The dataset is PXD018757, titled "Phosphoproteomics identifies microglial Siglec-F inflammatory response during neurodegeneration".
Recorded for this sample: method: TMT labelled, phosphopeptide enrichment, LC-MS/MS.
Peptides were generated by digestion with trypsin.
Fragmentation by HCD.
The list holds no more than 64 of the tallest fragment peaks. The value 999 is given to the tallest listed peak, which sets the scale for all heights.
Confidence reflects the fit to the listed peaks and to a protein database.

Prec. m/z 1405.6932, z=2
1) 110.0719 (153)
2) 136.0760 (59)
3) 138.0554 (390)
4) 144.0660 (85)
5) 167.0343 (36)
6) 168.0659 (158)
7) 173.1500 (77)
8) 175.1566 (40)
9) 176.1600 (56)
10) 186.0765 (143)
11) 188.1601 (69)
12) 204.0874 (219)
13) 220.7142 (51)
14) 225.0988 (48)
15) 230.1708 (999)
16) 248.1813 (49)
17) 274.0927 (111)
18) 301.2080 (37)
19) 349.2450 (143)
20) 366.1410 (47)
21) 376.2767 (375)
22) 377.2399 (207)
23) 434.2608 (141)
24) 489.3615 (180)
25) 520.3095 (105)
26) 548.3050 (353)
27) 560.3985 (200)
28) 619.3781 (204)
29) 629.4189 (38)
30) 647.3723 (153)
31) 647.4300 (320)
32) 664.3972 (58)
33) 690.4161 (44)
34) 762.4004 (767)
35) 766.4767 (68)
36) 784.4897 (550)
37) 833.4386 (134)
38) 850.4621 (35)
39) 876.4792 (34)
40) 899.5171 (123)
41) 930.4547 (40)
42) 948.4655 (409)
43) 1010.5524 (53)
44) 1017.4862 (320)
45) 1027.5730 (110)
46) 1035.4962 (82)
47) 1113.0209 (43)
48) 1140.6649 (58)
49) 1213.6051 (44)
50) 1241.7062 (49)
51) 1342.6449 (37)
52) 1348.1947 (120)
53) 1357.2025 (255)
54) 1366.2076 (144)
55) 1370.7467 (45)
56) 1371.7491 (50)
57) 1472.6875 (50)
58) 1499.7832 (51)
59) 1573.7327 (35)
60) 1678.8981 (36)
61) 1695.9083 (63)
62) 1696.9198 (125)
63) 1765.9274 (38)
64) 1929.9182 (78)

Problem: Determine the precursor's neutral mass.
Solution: The m/z less the proton mass (1.00728), all multiplied by 2, is 2809.372 Da.

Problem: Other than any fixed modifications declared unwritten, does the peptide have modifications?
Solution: Yes. What should be reported: a TMT 6/10/11-plex tag on the N-terminus, phosphorylation on S8 and a TMT 6/10/11-plex tag on K21.

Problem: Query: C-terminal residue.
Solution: Lysine, i.e. K.

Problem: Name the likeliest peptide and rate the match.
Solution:
1. (tmt)-FGNVDADS(ph)PVEETIQDHSALK(tmt) (0.99)

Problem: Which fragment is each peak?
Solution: 230.1708 = whole tag; 762.4004 = b5; 784.4897 = y5; 948.4655 = b7; 376.2767 = y1; 548.3050 = b3; 1017.4862 = b8-H3PO4; 647.4300 = y4; 377.2399 = b1; 619.3781 = a4; 560.3985 = y3; 489.3615 = y2; 647.3723 = b4; 110.0719 = H immonium; 349.2450 = a1; 434.2608 = b2; 833.4386 = b6; 1696.9198 = y13 M+1; 899.5171 = y6; 1027.5730 = y7; 520.3095 = a3; 766.4767 = y5-H2O; 1695.9083 = y13; 1140.6649 = y8; 1010.5524 = y7-NH3; 1499.7832 = y11; 1371.7491 = y10 M+1; 1241.7062 = y9; 225.0988 = internal HS; 1370.7467 = y10; 1213.6051 = b10-H3PO4; 930.4547 = b7-H2O; 629.4189 = y4-H2O; 1342.6449 = b11-H3PO4; 1678.8981 = y13-NH3

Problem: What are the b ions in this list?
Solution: b1, b2, b3, b4, b5, b6 and b7.

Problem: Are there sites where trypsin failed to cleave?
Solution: There are none.